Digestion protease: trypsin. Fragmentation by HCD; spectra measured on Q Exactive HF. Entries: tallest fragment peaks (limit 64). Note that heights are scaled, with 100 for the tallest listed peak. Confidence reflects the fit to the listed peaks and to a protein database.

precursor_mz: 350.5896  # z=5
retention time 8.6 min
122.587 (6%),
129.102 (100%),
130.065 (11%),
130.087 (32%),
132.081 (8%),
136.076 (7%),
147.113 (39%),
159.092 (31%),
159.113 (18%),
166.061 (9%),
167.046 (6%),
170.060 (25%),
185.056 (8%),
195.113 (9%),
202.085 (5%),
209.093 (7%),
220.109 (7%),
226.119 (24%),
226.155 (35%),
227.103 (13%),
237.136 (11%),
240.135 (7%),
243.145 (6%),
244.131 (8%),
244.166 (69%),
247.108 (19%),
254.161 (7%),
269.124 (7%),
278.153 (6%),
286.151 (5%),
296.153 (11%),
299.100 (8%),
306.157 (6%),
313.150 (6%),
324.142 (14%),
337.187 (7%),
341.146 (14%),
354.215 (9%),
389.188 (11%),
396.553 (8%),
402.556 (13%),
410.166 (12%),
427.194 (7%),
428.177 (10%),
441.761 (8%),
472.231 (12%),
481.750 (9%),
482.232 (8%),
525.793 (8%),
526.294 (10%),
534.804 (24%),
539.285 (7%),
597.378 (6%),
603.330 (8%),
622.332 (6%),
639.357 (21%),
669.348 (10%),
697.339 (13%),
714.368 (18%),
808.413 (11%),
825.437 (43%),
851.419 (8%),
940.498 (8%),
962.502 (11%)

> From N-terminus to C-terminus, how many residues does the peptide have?
14 residues long.

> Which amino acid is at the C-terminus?
Lysine, symbol K.

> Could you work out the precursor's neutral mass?
The value is 1747.912 Da, the product of (m/z − 1.00728) and 5.

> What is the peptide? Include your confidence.
KDNSVHWERPQKPK
Assignment confidence: almost certain

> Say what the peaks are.
147.113,y1
244.166,y2
122.587,y2++
597.378,y5
441.761,y7++
534.804,y8++
603.330,y9++
402.556,y9+++
244.131,b2
129.102,y1-H2O
130.087,y1-NH3
226.155,y2-H2O
525.793,y8-H2O++
526.294,y8-NH3++
226.119,b2-H2O
227.103,b2-NH3
341.146,b3-NH3
427.194,b4-H2O
428.177,b4-NH3
354.215,internal PQK
472.231,internal WER
159.092,Imm-W

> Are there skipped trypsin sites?
The missed-cleavage count is 1, with no cut after K1.